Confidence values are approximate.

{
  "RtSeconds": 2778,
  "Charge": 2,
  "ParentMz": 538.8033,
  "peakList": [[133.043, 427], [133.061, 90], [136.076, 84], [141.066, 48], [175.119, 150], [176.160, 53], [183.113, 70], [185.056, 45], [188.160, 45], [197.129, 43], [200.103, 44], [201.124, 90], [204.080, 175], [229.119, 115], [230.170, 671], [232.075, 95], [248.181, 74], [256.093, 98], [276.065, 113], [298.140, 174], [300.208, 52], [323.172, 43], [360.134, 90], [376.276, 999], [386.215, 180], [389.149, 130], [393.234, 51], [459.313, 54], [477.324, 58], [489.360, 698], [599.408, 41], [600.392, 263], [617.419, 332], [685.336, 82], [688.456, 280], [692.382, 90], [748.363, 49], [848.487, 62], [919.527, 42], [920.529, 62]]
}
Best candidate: LDC(cam)AQLK(tmt) - confident
PTMs: carbamidomethylation on C3 and a TMT 6/10/11-plex tag on K7; Calculated mass: 1075.5899 Da; Mass error: +2.0 ppm; Matched intensity: 73%; Bonds covered: 5 of 6; Protein match: 2',3'-cyclic-nucleotide 3'-phosphodiesterase (Cnp, P16330); Precursor neutral mass: 1075.592 Da
Peak labels: imm C(cam) = 133.043; AQ internal = 200.103; a2 = 201.124; C(cam)A-CO internal = 204.080; b2 = 229.119; intact tag = 230.170; C(cam)A internal = 232.075; DC(cam) internal = 276.065; C(cam)AQ internal = 360.134; y1 = 376.276; b3 = 389.149; y2 = 489.360; y3-H2O = 599.408; y3-NH3 = 600.392; y3 = 617.419; y4 = 688.456; y5 = 848.487

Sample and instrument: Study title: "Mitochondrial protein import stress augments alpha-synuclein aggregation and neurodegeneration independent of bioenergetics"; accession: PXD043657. This sample is of Mus musculus origin. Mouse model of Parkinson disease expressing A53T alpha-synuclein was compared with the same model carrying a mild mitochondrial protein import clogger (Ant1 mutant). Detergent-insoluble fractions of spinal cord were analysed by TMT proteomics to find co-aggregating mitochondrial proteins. The sample: material: spinal cord, Triton X-100 insoluble fraction; extract: 0.5% Triton X-100 insoluble fraction. Proteolysis was carried out with trypsin. Recorded on Orbitrap Fusion Lumos.